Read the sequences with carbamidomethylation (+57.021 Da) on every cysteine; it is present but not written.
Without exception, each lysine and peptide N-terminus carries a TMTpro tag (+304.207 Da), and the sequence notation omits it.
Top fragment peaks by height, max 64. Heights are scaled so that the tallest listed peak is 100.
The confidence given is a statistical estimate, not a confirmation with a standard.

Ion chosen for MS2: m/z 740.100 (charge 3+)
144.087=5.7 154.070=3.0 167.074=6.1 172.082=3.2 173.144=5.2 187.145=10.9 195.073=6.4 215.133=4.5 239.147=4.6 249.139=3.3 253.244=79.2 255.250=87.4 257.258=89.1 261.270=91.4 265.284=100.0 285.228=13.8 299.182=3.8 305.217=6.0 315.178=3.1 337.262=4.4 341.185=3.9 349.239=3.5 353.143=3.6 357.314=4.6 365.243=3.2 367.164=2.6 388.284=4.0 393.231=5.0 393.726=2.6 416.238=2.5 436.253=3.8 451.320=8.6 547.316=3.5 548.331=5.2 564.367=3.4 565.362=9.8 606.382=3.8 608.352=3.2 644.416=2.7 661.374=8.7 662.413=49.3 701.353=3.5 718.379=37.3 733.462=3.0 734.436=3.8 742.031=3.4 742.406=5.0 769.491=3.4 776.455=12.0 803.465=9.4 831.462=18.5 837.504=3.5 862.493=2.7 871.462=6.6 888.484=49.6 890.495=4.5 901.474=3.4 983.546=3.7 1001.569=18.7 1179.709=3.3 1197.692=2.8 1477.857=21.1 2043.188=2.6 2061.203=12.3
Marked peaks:
451.320: y1
547.316: b2
548.331: y2-NH3
565.362: y2
662.413: y3
701.353: b4-NH3
718.379: b4
776.455: y4
803.465: a5
831.462: b5
871.462: b6-NH3
888.484: b6
890.495: y5
1001.569: b7
1197.692: b9-H2O
Assignment: NQNGIGILTLNNPNK
Estimated confidence: 99%
Runners-up: nothing close
Mods: only the fixed ones | Calculated monoisotopic mass: 2217.2727 Da | Matched intensity: 27% | Bonds covered: 10 of 14 | Precursor neutral mass: 2217.278 Da

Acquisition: Organism(s): Cricetulus griseus. Experimental condition: run type: fraction series; strain: CHO-K1 GS; material: cells; extract: tryptic peptides, high pH reversed-phase fraction; fraction: fraction 4. Protein digestion was performed with trypsin. Spectra were acquired on timsTOF Pro.